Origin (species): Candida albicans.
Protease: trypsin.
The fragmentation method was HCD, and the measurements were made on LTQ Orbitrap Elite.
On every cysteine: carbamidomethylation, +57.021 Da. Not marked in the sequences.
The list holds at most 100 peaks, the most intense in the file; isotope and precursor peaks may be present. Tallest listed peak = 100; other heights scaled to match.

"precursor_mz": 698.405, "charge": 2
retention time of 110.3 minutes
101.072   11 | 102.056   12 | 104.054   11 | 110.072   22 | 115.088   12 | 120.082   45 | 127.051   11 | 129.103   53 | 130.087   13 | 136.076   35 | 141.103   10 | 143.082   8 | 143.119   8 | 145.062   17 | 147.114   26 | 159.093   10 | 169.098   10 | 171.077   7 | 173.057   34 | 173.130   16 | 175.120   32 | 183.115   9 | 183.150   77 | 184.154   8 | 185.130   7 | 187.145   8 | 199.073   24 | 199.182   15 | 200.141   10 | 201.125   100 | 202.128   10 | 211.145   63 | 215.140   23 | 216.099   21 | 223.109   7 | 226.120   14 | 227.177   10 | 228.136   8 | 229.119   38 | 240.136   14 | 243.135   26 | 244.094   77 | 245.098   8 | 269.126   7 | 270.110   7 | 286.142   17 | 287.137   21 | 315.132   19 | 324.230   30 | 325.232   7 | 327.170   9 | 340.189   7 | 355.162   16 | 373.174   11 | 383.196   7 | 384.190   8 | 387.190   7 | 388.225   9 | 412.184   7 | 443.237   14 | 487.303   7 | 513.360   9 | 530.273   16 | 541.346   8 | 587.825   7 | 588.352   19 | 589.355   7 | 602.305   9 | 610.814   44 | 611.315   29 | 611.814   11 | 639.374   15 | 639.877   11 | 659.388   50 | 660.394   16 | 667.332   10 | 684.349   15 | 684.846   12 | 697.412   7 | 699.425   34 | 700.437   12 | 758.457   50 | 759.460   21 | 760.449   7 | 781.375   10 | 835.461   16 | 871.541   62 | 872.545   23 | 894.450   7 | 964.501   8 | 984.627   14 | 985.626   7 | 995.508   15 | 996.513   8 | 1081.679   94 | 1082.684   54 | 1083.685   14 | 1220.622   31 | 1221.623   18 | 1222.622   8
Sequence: N[+0.9840]GAAPILVATAVAAR
How sure: confident
Other possibilities: nothing close
Chemical formula: C61H106N18O19
Monoisotopic mass: 1394.7882 Da
Backbone bonds with an ion: 10 of 14
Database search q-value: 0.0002
From protein: ATP-dependent RNA helicase DED1 (DED1, Q5A4E2)
Protein positions: 491-505
Organism: Candida albicans
Ion assignments: 175.120: y1, 487.303: y5, 588.352: y6, 659.388: y7, 758.457: y8, 871.541: y9, 984.627: y10, 1081.679: y11, 541.346: y11(2+), 173.057: b2, 244.094: b3, 315.132: b4, 412.184: b5, 145.062: a2, 216.099: a3, 287.137: a4, 384.190: a5, 240.136: internal AAP, 324.230: internal PIL, 245.098: b3 isotope, 325.232: internal PIL isotope, 589.355: y6 isotope, 660.394: y7 isotope, 759.460: y8 isotope, 872.545: y9 isotope, 985.626: y10 isotope, 1082.684: y11 isotope, 1083.685: y11 2nd isotope